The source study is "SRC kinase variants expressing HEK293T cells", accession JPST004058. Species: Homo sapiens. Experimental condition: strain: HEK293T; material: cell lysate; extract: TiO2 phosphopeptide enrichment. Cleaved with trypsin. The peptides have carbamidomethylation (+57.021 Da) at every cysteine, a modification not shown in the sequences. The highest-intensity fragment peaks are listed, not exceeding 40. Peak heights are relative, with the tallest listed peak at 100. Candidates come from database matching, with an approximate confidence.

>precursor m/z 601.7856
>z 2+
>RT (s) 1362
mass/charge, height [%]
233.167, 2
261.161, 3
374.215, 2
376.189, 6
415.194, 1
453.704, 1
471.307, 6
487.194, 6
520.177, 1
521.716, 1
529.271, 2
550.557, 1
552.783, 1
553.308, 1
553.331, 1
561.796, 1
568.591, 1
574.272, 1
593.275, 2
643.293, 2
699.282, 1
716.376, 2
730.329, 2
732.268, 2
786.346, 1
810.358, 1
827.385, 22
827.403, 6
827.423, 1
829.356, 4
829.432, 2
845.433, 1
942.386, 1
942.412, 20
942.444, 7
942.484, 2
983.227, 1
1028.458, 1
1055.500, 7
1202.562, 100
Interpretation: FLDPSRPY[+79.9663]K
Reliability: 0.99
Mods: phosphorylation on Y8
Molecular formula: C53H80N13O17P
Calculated monoisotopic mass: 1201.5533 Da
Mass error: +2.8 ppm
Matched intensity: 77%
Bond coverage: 6 of 8
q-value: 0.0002
Order not fixed by the main ion series: P7-K9
What each peak is: 487.194 y3 | 643.293 y4 | 730.329 y5 | 827.385 y6 | 942.412 y7 | 1055.500 y8 | 261.161 b2 | 376.189 b3 | 716.376 b6 | 810.358 y6-NH3 | 233.167 a2 | 593.275 precursor-NH3²⁺ | 1202.562 precursor